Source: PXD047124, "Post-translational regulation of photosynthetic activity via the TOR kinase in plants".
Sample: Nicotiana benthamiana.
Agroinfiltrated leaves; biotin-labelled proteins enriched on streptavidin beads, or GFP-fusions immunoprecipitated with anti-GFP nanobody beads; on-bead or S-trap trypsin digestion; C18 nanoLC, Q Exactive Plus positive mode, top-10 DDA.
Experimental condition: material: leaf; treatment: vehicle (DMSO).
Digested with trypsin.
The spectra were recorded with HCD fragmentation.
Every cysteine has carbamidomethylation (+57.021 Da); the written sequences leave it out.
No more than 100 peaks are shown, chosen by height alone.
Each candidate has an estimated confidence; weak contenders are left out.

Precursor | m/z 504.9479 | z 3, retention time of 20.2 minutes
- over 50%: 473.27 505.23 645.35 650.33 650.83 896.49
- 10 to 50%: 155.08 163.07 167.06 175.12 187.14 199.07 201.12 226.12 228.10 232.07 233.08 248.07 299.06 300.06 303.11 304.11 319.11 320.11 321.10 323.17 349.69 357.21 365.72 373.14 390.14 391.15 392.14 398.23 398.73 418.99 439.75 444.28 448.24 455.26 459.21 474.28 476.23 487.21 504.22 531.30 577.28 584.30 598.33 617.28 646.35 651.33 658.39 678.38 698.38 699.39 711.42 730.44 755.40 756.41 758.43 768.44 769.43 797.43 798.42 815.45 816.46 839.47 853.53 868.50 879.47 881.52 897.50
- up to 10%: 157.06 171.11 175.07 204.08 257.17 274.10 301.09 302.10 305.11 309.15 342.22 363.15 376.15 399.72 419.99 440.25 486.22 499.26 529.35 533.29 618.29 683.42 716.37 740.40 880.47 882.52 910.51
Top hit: FRLNNLGPQPGATK, probability 90%
Modified residues: none; Chemical formula: C67H109N21O19; Calculated mass: 1511.8209 Da; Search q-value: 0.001; Measured neutral mass: 1511.822 Da
Matched peaks: 473.27 (y5), 698.38 (y7), 349.69 (y7 2+), 755.40 (y8), 531.30 (b4), 645.35 (b5), 323.17 (b5 2+), 758.43 (b6), 815.45 (b7), 455.26 (y5-H2O), 399.72 (b7-NH3 2+), 448.24 (b8-NH3 2+), 730.44 (a6), 226.12 (PGA internal), 474.28 (y5 isotope), 646.35 (b5 isotope), 699.39 (y7 isotope), 756.41 (y8 isotope), 816.46 (b7 isotope)